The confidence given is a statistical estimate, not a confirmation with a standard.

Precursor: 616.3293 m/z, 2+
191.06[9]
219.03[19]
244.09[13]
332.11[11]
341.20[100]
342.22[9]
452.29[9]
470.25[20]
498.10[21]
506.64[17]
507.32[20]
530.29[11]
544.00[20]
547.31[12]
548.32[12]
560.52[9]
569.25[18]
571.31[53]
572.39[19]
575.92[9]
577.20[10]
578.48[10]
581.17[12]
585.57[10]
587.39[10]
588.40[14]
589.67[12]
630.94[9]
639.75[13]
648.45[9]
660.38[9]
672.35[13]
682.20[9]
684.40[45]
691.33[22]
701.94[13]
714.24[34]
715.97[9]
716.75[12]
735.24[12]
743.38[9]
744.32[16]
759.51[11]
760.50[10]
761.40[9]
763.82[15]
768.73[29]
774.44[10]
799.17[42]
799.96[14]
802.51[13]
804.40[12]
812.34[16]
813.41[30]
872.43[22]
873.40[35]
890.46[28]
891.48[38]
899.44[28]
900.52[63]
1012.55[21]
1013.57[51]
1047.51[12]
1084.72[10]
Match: FALSQ(deam)LTEPPK
Match probability: 0.90
Runners-up: FALSQLTEPPK picked at isotope +1, 0.10
PTMs: deamidation on Q5 | Monoisotopic mass: 1230.6496 Da | Mass error: -4.5 ppm | Bonds covered: 9 of 10 | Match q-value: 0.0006 | Neutral mass: 1230.644 Da
Annotation for the first candidate:
- y2, 244.09
- y3, 341.20
- y4, 470.25
- y5, 571.31
- y6, 684.40
- y7, 813.41
- y8, 900.52
- y9, 1013.57
- y9++, 507.32
- y10, 1084.72
- b2, 219.03
- b3, 332.11
- b8, 891.48
- y4-H2O, 452.29
- b5-H2O, 530.29
- b7-H2O, 744.32
- b8-H2O, 873.40
- a2, 191.06
- y5 isotope, 572.39

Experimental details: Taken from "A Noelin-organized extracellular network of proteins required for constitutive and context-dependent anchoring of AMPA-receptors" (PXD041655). The study covers Mus musculus and Rattus norvegicus. Sample conditions: method: Orbitrap Elite, nanoLC-MS/MS, CID top-10, positive; genotype: Noelin-1/2/3 triple knockout; treatment: affinity purification with anti-GluA1-4 antibody mix. Digestion enzyme: trypsin. Frag. method: CID. Expect fragment mass errors of up to 0.5 m/z.